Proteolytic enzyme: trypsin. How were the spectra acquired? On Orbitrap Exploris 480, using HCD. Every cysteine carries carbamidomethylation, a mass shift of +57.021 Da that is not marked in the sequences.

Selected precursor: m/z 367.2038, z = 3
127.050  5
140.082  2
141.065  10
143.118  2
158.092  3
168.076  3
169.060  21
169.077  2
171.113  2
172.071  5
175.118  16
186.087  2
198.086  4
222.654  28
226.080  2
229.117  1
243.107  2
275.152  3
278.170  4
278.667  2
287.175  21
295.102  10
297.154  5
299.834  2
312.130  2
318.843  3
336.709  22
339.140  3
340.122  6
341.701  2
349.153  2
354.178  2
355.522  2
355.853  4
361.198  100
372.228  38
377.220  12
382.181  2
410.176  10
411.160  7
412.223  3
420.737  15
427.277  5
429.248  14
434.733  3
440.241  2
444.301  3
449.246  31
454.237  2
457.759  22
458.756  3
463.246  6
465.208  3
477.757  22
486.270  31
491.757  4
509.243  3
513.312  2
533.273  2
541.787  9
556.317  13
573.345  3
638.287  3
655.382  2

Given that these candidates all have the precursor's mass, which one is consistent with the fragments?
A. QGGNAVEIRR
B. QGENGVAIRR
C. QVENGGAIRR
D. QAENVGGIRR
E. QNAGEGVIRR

The answer is A. Totals of matched b and y ions: 13 for A, 7 for B, 5 for C, 5 for D and 7 for E.

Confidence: 99%
Peak annotations: 361.198 parent-H2O³⁺; 372.228 y6²⁺; 486.270 y9²⁺; 449.246 y8-NH3²⁺; 222.654 y3²⁺; 477.757 y9-NH3²⁺; 457.759 y8²⁺; 336.709 y5²⁺; 287.175 y4²⁺; 169.060 b2-NH3; 175.118 y1; 420.737 y7-NH3²⁺; 429.248 y7²⁺; 556.317 y4-NH3; 410.176 b5-H2O; 411.160 b5-NH3; 340.122 b4-NH3; 463.246 b9²⁺; 427.277 y3-NH3; 172.071 internal GN; 278.170 y4-H2O²⁺; 638.287 b7-H2O; 573.345 y4; 444.301 y3; 339.140 b4-H2O; 168.076 b2-H2O; 158.092 a2; 509.243 b6-H2O; 655.382 y5-NH3; 186.087 b2; 143.118 internal AV-CO; 243.107 b3; 171.113 internal AV; 226.080 b3-NH3; 454.237 b9-H2O²⁺; 229.117 internal VE